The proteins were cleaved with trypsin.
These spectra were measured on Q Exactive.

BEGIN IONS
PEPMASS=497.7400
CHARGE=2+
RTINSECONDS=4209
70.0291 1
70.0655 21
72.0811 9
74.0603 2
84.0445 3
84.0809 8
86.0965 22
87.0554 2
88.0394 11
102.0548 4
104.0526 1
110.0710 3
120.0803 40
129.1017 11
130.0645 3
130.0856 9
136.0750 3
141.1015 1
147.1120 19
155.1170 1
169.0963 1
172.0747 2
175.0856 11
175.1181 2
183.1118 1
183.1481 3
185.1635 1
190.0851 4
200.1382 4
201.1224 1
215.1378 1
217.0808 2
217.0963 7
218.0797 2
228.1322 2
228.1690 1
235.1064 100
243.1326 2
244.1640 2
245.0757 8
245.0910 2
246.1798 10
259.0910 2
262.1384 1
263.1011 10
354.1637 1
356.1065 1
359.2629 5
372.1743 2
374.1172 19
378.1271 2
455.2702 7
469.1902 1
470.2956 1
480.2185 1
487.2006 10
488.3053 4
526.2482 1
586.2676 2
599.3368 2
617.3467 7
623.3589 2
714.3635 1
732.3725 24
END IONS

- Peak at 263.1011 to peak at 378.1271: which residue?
  Difference 115.0260, in line with aspartate (D) (residue mass 115.0269).

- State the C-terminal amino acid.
  Lysine, K.

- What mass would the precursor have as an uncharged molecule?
  The calculation (m/z − 1.00728) × 2 returns 993.465 Da.

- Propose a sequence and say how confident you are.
  DFDEELVK
P(correct): 99%

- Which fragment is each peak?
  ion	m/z
y1	147.1120
y2	246.1798
y3	359.2629
y4	488.3053
y5	617.3467
y6	732.3725
b2	263.1011
b3	378.1271
y1-H2O	129.1017
y1-NH3	130.0856
y2-H2O	228.1690
y4-H2O	470.2956
y5-H2O	599.3368
y6-H2O	714.3635
b2-H2O	245.0910
a1	88.0394
a2	235.1064
internal EL-CO	215.1378
internal DE-CO	217.0808
internal EL	243.1326
internal DE	245.0757
internal EE	259.0910
internal EEL-H2O	354.1637
internal DEE-H2O	356.1065
internal EEL	372.1743
internal DEE	374.1172
internal DEEL	487.2006
imm(V)	72.0811
imm(E-H2O)	84.0445
imm(K-NH3)	84.0809
imm(L/I)	86.0965
imm(E)	102.0548
imm(F)	120.0803

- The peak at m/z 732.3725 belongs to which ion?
  The identity of the m/z 732.3725 peak is y6: the last 6 residues (DEELVK), charge 1+.